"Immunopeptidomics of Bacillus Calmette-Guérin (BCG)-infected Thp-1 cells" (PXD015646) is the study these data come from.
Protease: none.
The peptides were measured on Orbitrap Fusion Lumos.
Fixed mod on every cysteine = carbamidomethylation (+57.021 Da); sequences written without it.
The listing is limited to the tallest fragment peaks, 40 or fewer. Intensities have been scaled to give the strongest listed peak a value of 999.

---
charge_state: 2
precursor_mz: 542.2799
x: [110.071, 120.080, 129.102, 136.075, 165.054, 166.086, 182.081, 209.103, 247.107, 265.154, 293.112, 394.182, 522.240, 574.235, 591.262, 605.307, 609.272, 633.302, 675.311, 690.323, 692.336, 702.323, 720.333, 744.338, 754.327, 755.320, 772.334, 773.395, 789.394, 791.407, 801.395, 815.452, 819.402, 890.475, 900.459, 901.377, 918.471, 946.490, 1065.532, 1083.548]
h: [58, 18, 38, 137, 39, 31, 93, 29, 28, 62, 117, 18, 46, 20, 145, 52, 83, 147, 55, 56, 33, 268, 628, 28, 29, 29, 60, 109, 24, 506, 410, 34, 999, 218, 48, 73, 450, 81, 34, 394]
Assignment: HMRAHSVVF
Reliability: very high, 99%
Modifications: none
Monoisotopic mass: 1082.5444 Da
Error: +0.8 ppm
Matched intensity: 78%
Cleavages seen: 6 of 8
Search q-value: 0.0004
Measured neutral mass: 1082.545 Da
Order taken from the database: R3-H5
Marked peaks: 110.07 -> immonium H, 120.08 -> immonium F, 166.09 -> y(1), 209.10 -> AH internal, 265.15 -> y(2), 605.31 -> a(5), 633.30 -> b(5), 692.34 -> a(6), 702.32 -> b(6)-H2O, 720.33 -> b(6), 791.41 -> a(7), 801.40 -> b(7)-H2O, 815.45 -> y(7), 819.40 -> b(7), 890.48 -> a(8), 900.46 -> b(8)-H2O, 918.47 -> b(8), 946.49 -> y(8), 1083.55 -> parent